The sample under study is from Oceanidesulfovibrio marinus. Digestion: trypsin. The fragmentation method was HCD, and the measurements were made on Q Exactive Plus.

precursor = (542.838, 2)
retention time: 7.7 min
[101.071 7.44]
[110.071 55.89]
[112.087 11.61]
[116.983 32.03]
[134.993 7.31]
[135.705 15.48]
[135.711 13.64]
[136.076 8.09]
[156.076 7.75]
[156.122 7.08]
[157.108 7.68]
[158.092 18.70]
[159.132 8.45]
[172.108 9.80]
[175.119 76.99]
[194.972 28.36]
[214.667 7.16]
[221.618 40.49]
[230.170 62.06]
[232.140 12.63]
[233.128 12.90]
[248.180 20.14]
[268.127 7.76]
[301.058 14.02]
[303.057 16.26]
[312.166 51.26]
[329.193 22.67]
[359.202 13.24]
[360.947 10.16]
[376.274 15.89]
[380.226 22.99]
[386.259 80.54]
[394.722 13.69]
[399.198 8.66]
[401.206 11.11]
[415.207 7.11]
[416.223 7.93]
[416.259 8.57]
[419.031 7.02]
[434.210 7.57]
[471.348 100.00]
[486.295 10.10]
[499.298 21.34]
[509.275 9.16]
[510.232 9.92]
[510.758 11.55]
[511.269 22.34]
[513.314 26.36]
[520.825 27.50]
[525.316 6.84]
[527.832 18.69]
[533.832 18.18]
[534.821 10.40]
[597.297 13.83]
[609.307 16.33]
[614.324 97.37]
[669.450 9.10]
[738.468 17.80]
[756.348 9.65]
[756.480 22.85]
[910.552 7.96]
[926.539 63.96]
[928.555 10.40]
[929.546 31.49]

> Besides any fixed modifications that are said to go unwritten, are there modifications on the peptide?
Yes, list a TMT 6/10/11-plex tag on K2.

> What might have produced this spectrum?
LK[+229.1629]PTSPGR
Estimated confidence: 99%

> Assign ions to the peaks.
471.348 b2, 614.324 y6, 175.119 y1, 230.170 intact tag, 312.166 y3-NH3, 756.480 b5, 329.193 y3, 158.092 y1-NH3, 533.832 precursor-H2O++, 738.468 b5-H2O, 597.297 y6-NH3, 232.140 y2, 112.087 immonium R-NH3, 486.295 y7++, 669.450 b4, 399.198 y4-NH3, 910.552 b7, 416.223 y4, 157.108 y1-H2O

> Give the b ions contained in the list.
b2, b4, b5 and b7.

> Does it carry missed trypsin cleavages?
No.

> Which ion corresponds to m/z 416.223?
At m/z 416.223: y4, corresponding to the last 4 residues (SPGR), charge 1+.

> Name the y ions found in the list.
y1, y2, y3, y4, y6 and y7.